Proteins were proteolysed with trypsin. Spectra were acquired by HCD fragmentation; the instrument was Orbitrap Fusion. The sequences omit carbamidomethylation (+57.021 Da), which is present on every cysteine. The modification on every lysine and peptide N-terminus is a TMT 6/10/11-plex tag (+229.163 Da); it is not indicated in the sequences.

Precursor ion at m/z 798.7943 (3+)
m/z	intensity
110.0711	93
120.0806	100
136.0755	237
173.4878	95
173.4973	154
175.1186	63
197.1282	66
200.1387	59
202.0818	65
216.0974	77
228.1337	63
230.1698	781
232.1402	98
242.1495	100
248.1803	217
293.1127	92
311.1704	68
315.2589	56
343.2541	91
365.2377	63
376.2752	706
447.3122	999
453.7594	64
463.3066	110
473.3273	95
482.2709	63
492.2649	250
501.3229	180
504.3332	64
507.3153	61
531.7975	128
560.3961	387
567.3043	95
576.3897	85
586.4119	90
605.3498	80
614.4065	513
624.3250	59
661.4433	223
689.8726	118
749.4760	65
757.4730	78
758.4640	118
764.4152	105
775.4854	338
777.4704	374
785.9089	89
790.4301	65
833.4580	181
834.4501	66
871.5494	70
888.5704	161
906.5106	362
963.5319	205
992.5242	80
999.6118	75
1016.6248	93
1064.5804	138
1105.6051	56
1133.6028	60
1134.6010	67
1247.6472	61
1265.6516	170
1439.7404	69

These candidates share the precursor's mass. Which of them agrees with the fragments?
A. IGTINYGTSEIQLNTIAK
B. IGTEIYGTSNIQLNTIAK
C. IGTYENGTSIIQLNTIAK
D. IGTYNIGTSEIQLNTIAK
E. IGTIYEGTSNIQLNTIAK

IGTIYEGTSNIQLNTIAK, labeled E. b and y ions matched to peaks: 11 for A, 13 for B, 10 for C, 10 for D and 15 for E.

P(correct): 0.99
What each peak is:
136.0755,imm. Y
200.1387,int. NI-CO
202.0818,int. SN
216.0974,int. NT
228.1337,int. NI
230.1698,cleaved tag
242.1495,int. IQ
293.1127,int. YE
315.2589,a1
343.2541,b1
376.2752,y1
447.3122,y2
473.3273,a3
501.3229,b3
560.3961,y3
586.4119,a4
614.4065,b4
661.4433,y4
749.4760,a5
757.4730,y5-H2O
758.4640,y5-NH3
775.4854,y5
777.4704,b5
871.5494,y6-NH3
888.5704,y6
906.5106,b6
963.5319,b7
1016.6248,y7
1064.5804,b8
1133.6028,b9-H2O
1134.6010,b9-H2O isotope
1247.6472,b10-H2O
1265.6516,b10
Further peaks fit a co-eluting peptide: FDILDQEMK/2 at m/z 798.94, with b2 492.2649, y2 507.3153, b3 605.3498, y4 764.4152, b5 833.4580, y6 992.5242, y7 1105.6051